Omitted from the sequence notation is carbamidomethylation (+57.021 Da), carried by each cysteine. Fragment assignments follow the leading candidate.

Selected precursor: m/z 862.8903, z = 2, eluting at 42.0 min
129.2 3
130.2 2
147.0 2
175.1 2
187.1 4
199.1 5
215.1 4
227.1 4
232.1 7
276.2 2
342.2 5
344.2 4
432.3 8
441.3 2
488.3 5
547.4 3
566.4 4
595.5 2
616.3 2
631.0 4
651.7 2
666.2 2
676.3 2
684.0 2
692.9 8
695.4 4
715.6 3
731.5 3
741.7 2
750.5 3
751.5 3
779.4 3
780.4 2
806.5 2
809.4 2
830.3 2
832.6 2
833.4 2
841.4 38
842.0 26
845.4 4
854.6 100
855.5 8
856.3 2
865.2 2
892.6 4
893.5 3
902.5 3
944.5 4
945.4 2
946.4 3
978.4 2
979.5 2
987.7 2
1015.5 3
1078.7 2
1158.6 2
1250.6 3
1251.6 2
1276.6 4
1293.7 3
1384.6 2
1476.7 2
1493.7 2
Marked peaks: 175.1 (y1 +R) | 232.1 (y2 +G) | 432.3 (y4 +AE) | 547.4 (y5 +D) | 676.3 (y6 +E) | 631.0 (y11²⁺) | 695.4 (y12²⁺ +E) | 692.9 (b5) | 806.5 (b6 +L) | 1293.7 (b10) | 1493.7 (b12 +AE) | 215.1 (y2-NH3) | 344.2 (y3-NH3) | 902.5 (y8-NH3) | 1015.5 (y9-NH3) | 1276.6 (b10-NH3)
Putative peptide: [+43.0058]-YEEEVLSREDAEGR
Estimated confidence: probable
Alternative assignments: none in contention
Mods: carbamylation on the N-terminus; Elemental formula: C70H109N21O30; Theoretical neutral mass: 1723.7649 Da; Intensity explained: 18%; Bonds covered: 9 of 13; Source protein: Neurofilament light polypeptide (Nefl, P08551); Measured neutral mass: 1723.766 Da; Residues whose order the peaks leave open: Y1-E2, E4-V5, S7-R8, A11-E12

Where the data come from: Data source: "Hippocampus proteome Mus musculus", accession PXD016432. The biological material was derived from Mus musculus. Digestion: trypsin. Instrument: Orbitrap Fusion ETD; fragmentation: HCD. The fragment scans are low resolution (about ±0.5 m/z).